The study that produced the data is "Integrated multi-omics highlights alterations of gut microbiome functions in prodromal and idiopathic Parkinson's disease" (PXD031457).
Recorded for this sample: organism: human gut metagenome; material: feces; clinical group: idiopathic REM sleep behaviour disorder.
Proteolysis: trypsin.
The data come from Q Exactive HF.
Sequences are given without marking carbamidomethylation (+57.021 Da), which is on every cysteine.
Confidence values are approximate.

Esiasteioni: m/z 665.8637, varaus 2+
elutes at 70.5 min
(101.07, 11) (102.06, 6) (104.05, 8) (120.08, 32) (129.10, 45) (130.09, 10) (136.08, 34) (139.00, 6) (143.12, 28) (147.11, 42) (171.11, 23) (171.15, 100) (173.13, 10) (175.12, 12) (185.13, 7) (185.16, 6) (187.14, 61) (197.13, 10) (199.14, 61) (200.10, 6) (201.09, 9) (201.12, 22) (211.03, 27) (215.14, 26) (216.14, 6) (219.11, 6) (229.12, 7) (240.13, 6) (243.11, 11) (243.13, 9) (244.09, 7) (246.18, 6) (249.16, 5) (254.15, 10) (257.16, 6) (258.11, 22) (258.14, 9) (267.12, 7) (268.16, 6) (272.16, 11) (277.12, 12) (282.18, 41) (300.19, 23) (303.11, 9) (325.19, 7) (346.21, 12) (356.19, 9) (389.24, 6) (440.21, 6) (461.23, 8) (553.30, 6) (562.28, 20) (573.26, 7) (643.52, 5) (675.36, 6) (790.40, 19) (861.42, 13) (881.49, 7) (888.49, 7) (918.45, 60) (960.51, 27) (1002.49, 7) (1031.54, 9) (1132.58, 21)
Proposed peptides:
1. VVTLGADLTDAQK 99%
Molecular formula: C57H99N15O21; Bond coverage: 10 of 12; Stretches of unproven order: A11-Q12
Matched peaks: {"imm Q": 101.07, "y1-H2O": 129.10, "y1-NH3": 130.09, "internal-LG-CO": 143.12, "y1": 147.11, "internal-LG": 171.11, "a2": 171.15, "internal-VT-CO": 173.13, "internal-TL-CO": 187.14, "internal-TL-H2O": 197.13, "b2": 199.14, "internal-AQ": 200.10, "internal-VT": 201.12, "internal-TL": 215.14, "internal-DL": 229.12, "internal-GAD": 244.09, "internal-TLG-H2O": 254.15, "y2-H2O": 257.16, "y2-NH3": 258.14, "internal-TLG": 272.16, "b3-H2O": 282.18, "b3": 300.19, "y3": 346.21, "y4": 461.23, "y5": 562.28, "y6": 675.36, "y7": 790.40, "y8": 861.42, "y9": 918.45, "y10": 1031.54, "y11": 1132.58}